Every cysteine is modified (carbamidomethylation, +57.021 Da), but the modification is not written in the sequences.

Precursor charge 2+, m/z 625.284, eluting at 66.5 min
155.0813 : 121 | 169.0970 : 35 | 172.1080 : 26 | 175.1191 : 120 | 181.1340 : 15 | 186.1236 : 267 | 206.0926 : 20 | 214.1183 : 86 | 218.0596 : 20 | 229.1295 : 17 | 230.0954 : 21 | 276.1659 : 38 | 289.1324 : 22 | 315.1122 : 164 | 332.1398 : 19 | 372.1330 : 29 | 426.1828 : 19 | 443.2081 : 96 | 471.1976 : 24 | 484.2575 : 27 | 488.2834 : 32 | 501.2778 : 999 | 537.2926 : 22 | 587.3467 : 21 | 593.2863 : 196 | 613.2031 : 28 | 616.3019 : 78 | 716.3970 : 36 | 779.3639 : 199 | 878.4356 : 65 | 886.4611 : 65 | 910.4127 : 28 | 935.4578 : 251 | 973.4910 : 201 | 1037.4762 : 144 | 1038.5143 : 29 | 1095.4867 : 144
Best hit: GPCGVYDPASAR
P(correct): 99%
Calculated mass: 1248.5557 Da
Intensity explained: 63%
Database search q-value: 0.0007
Measured neutral mass: 1248.553 Da
Specificity: one end was not made by the enzyme
Residues the ladder does not order: G1-P2, P8-A11
Labelled peaks:
mz,ion
501.28,y5
935.46,y9
779.36,y7
315.11,b3
1095.49,y10
155.08,b2
175.12,y1
443.21,a5
616.30,y6
878.44,y8
169.10,internal PA
372.13,b4
471.20,b5
218.06,internal CG
229.13,y2-NH3

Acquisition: The sample: organism: Trichodesmium; material: colonies of mixed morphology; setting: open ocean surface, subtropical Atlantic; extract: SDS protein extract, tryptic digest. Protein cleavage by trypsin. Instrument | Q Exactive HF.